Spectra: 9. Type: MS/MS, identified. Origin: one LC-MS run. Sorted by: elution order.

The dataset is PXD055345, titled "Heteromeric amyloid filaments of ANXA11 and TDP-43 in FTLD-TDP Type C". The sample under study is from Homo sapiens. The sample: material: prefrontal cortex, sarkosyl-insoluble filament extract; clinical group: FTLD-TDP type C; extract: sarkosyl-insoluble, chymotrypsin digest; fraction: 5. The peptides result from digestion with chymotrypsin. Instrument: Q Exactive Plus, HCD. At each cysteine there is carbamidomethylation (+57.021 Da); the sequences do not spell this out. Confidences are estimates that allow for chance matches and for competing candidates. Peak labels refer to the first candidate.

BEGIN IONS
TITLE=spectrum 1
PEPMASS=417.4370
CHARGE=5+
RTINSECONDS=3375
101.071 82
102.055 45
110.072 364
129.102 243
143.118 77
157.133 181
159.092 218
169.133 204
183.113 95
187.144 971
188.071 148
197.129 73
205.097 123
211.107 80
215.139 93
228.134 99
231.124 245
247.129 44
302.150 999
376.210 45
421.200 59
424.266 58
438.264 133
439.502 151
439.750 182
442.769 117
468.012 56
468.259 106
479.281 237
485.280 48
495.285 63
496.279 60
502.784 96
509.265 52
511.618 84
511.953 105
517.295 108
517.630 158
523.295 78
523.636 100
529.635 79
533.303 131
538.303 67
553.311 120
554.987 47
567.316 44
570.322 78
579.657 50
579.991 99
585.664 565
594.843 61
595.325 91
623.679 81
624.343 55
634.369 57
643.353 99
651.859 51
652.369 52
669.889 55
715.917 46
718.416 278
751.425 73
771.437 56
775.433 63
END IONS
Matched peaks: y(1) 205.097 | y(2) 302.150 | y(6) 751.425 | y(8)++ 509.265 | y(13)+++ 529.635 | y(14)+++ 553.311 | y(15)+++ 585.664 | y(16)+++ 623.679 | b(2) 215.139 | y(3)-H2O 421.200 | b(2)-H2O 197.129 | a(2) 187.144 | int. IN 228.134 | E immonium 102.055 | H immonium 110.072 | W immonium 159.092
Putative peptide: TINPAKRITAHEALKHPW (99%)
Formula: C95H151N29O24 | Theoretical neutral mass: 2082.1487 Da

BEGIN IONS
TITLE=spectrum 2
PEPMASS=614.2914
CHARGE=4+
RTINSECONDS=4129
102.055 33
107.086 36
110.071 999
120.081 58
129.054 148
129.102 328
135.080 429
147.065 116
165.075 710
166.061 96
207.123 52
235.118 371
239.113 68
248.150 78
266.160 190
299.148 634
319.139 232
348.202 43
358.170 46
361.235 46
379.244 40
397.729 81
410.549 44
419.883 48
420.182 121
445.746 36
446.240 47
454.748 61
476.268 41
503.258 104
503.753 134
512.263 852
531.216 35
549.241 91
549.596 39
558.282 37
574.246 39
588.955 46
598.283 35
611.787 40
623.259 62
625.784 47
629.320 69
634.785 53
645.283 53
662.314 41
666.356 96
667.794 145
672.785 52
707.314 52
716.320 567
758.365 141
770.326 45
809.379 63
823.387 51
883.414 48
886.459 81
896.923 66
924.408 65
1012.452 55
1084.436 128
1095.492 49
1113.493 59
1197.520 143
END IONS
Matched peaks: y(2) 319.139 | y(3) 420.182 | y(5) 662.314 | y(6) 809.379 | y(7) 924.408 | y(8) 1084.436 | y(9) 1197.520 | y(10)++ 667.794 | y(11)++ 716.320 | b(2) 266.160 | b(3) 379.244 | b(6) 666.356 | b(7)++ 397.729 | b(8)++ 454.748 | b(9)++ 512.263 | b(11)++ 629.320 | b(11)+++ 419.883 | b(14)++ 823.387 | b(15)++ 896.923 | b(15)+++ 598.283 | b(19)+++ 758.365 | y(4)-H2O 531.216 | y(11)-H2O++ 707.314 | b(2)-H2O 248.150 | b(3)-H2O 361.235 | b(8)-H2O++ 445.746 | b(8)-NH3++ 446.240 | b(9)-H2O++ 503.258 | b(9)-NH3++ 503.753 | int. PH-CO 207.123 | int. PH 235.118 | int. TH 239.113 | int. PHL 348.202 | int. DKN 358.170 | int. PHLCD 623.259 | int. PHLCDF 770.326 | E immonium 102.055 | H immonium 110.071 | F immonium 120.081
Putative peptide: HKLATDKNDPHLCDFIETHY (99%)
Formula: C108H160N30O34S | Theoretical neutral mass: 2453.1434 Da

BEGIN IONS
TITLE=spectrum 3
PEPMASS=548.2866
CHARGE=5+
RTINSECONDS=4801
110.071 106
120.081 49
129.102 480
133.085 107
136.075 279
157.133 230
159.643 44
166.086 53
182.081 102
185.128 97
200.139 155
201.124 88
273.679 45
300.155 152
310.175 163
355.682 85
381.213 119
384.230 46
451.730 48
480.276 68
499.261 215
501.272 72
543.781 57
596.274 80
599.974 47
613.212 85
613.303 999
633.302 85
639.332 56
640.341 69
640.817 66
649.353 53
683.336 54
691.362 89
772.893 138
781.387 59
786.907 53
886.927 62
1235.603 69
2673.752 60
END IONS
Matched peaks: y(1) 182.081 | y(2) 310.175 | y(3) 381.213 | y(4) 480.276 | y(12)++ 691.362 | y(13)++ 772.893 | b(3) 384.230 | b(4) 499.261 | b(5) 613.303 | b(6)++ 355.682 | b(7) 781.387 | b(5)-NH3 596.274 | int. AL-CO 157.133 | int. AL 185.128 | int. AK 200.139 | int. LAD 300.155 | H immonium 110.071 | Y immonium 136.075
Putative peptide: RNIDNPALADIYTEHAHQVVVAKY (90%)
Formula: C122H189N35O37 | Theoretical neutral mass: 2736.3984 Da

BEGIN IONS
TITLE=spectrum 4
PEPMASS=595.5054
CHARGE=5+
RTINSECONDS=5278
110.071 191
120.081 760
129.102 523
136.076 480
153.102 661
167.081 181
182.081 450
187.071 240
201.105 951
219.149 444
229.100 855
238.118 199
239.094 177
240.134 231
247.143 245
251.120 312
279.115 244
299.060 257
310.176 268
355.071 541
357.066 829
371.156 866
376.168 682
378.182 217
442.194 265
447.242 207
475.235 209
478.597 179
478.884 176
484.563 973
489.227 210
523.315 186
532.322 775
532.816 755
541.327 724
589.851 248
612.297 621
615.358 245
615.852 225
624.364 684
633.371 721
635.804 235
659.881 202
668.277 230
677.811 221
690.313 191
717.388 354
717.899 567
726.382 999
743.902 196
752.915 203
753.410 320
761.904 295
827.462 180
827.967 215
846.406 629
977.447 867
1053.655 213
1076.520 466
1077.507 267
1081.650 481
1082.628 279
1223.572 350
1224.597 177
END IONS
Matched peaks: y(1) 182.081 | y(2) 310.176 | y(5) 690.313 | y(7) 846.406 | y(8) 977.447 | y(8)++ 489.227 | y(9) 1076.520 | y(10) 1223.572 | y(10)++ 612.297 | y(11)++ 677.811 | y(12)+++ 484.563 | b(11) 1081.650 | b(11)++ 541.327 | b(12)++ 589.851 | b(13)++ 633.371 | b(11)-H2O++ 532.322 | b(11)-NH3++ 532.816 | b(13)-H2O++ 624.364 | b(14)-H2O++ 659.881 | b(15)-H2O++ 717.388 | b(15)-NH3++ 717.899 | b(16)-H2O++ 752.915 | b(16)-NH3++ 753.410 | a(11) 1053.655 | int. AD 187.071 | int. PM-CO 201.105 | int. FV-CO 219.149 | int. PM 229.100 | int. FV 247.143 | int. MF-CO 251.120 | int. MF 279.115 | int. PSAD 371.156 | int. PMF 376.168 | int. MFV 378.182 | int. PSADA 442.194 | int. PMFV 475.235 | H immonium 110.071 | F immonium 120.081 | Y immonium 136.076
Putative peptide: QGGAKRVIISAPSADAPMFVMGVNHEKY (90%)
Formula: C131H209N37O38S2 | Theoretical neutral mass: 2972.5001 Da

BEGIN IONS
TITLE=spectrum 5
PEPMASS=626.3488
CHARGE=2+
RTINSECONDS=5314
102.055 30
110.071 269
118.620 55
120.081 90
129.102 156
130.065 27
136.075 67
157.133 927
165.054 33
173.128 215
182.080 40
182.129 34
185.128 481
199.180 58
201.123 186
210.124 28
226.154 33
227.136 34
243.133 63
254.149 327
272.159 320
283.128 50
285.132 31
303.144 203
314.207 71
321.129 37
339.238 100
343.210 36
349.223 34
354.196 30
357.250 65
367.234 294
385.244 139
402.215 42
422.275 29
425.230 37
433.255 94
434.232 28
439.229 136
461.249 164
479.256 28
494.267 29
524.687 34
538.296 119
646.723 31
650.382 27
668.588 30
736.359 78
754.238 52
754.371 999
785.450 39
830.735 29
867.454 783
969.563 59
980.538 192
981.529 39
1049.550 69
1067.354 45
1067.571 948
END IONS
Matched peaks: y(1) 182.080 | y(2) 283.128 | y(3) 439.229 | y(4) 538.296 | y(6) 754.371 | y(7) 867.454 | y(7)++ 434.232 | y(8) 980.538 | y(9) 1067.571 | b(2) 185.128 | b(3) 272.159 | b(4) 385.244 | b(9) 969.563 | y(6)-H2O 736.359 | y(7)-H2O++ 425.230 | y(9)-H2O 1049.550 | b(3)-H2O 254.149 | b(4)-H2O 367.234 | a(2) 157.133 | a(4) 357.250 | int. IS-CO 173.128 | int. IS 201.123 | int. IE 243.133 | int. ISL 314.207 | int. SVR 343.210 | E immonium 102.055 | Y immonium 136.075
Putative peptide: AISLIESVRTY (99%)
Formula: C56H94N14O18 | Theoretical neutral mass: 1250.6871 Da

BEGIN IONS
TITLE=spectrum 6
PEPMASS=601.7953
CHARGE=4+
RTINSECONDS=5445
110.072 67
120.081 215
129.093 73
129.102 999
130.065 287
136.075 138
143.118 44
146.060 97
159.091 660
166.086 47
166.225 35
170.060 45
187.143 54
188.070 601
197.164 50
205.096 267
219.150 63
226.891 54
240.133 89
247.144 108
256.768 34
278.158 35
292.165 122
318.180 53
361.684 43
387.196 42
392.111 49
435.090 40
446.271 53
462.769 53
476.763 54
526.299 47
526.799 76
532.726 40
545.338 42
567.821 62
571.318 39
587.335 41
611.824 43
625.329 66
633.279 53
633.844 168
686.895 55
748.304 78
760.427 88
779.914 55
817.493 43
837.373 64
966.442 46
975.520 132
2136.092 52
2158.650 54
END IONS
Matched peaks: y(1) 205.096 | y(2) 318.180 | y(3) 446.271 | y(5)++ 361.684 | y(6) 837.373 | b(2) 292.165 | b(9)++ 526.299 | b(11)++ 633.844 | b(10)-H2O++ 567.821 | b(11)-NH3++ 625.329 | int. DM(ox)E 392.111 | H immonium 110.072 | Y immonium 136.075 | W immonium 159.091
Putative peptide: KYPIEHGIITNWDDM(ox)EKIW (90%)
Formula: C111H162N26O32S | Theoretical neutral mass: 2403.1569 Da

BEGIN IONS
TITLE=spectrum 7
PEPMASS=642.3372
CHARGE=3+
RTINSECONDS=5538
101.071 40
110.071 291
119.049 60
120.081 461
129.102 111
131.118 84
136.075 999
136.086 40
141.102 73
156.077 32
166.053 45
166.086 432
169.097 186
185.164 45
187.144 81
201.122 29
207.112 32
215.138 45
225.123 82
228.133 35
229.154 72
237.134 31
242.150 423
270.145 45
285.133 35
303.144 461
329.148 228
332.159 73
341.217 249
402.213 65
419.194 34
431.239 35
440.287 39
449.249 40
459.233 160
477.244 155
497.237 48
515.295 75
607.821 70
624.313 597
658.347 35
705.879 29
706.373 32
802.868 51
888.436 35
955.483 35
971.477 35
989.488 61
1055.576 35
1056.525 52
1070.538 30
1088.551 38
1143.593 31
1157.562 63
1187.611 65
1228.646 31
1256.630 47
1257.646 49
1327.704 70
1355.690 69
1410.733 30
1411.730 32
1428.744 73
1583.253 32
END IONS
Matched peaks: y(1) 166.086 | y(2) 329.148 | y(4) 497.237 | b(2) 242.150 | b(3) 341.217 | b(4) 440.287 | b(11)++ 607.821 | b(2)-NH3 225.123 | b(13)-NH3 1411.730 | b(13)-H2O++ 705.879 | b(13)-NH3++ 706.373 | int. PA-CO 141.102 | int. PA 169.097 | int. LT-CO 187.144 | int. VT 201.122 | int. LT 215.138 | int. QV 228.133 | int. TPA 270.145 | int. PAY 332.159 | Q immonium 101.071 | F immonium 120.081 | Y immonium 136.075
Putative peptide: IQVVTTEGRTELTPAYF (99%)
Formula: C87H137N21O28 | Theoretical neutral mass: 1923.9942 Da

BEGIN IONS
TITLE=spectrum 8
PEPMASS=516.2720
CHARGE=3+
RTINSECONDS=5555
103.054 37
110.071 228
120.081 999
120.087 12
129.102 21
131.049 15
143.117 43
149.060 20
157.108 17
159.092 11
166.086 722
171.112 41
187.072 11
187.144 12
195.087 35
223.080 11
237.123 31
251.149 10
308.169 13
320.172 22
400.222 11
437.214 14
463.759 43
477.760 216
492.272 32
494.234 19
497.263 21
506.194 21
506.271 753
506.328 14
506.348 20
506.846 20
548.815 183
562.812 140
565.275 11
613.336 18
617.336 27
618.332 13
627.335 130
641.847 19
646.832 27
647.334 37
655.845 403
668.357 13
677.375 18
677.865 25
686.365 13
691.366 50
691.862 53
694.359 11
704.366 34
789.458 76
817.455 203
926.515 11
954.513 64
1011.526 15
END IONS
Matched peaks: y(1) 166.086 | y(2) 237.123 | b(2) 320.172 | b(5) 617.336 | b(6) 704.366 | b(7) 817.455 | b(8) 954.513 | b(8)++ 477.760 | b(9) 1011.526 | b(9)++ 506.271 | b(10)++ 562.812 | b(11)++ 627.335 | b(12)++ 655.845 | b(13)++ 691.366 | b(6)-H2O 686.365 | b(7)-H2O++ 400.222 | b(9)-H2O++ 497.263 | b(11)-H2O++ 618.332 | b(12)-NH3++ 647.334 | a(7) 789.458 | a(8) 926.515 | int. GI-CO 143.117 | int. GI 171.112 | int. EG 187.072 | int. HG 195.087 | int. LH 251.149 | int. LHG 308.169 | int. HGIE 437.214 | H immonium 110.071 | F immonium 120.081 | b(13)++ isotope 691.862
Putative peptide: RYPSLSLHGIEGAF (98%)
Formula: C71H107N19O20 | Theoretical neutral mass: 1545.7940 Da

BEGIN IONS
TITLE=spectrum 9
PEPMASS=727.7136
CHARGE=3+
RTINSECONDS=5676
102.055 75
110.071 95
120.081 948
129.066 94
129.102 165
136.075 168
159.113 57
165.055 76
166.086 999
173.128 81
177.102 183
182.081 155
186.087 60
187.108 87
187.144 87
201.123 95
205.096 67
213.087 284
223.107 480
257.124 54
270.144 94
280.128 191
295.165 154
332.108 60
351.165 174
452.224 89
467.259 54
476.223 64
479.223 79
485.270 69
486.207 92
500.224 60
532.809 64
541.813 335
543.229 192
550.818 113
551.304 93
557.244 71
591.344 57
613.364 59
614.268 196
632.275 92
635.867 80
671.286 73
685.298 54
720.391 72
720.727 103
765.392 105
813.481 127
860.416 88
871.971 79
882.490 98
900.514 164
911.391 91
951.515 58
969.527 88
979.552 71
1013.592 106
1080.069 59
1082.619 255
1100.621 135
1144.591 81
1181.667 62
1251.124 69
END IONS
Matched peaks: y(1) 166.086 | y(2) 223.107 | y(3) 280.128 | y(4) 351.165 | y(6) 479.223 | y(12) 911.391 | b(6) 485.270 | b(7) 613.364 | b(9) 813.481 | b(10) 900.514 | b(11) 1013.592 | b(12) 1100.621 | b(12)++ 550.818 | b(14)++ 635.867 | y(2)-H2O 205.096 | b(6)-H2O 467.259 | b(12)-H2O 1082.619 | b(12)-H2O++ 541.813 | b(13)-H2O++ 591.344 | a(2) 129.102 | int. AG 129.066 | int. SV-CO 159.113 | int. SI-CO 173.128 | int. AGG 186.087 | int. SV 187.108 | int. SI 201.123 | int. GAAG 257.124 | F immonium 120.081
Putative peptide: VGLGGTKSISISVAGGGGGFGAAGGF (90%)
Formula: C96H153N27O31 | Theoretical neutral mass: 2180.1226 Da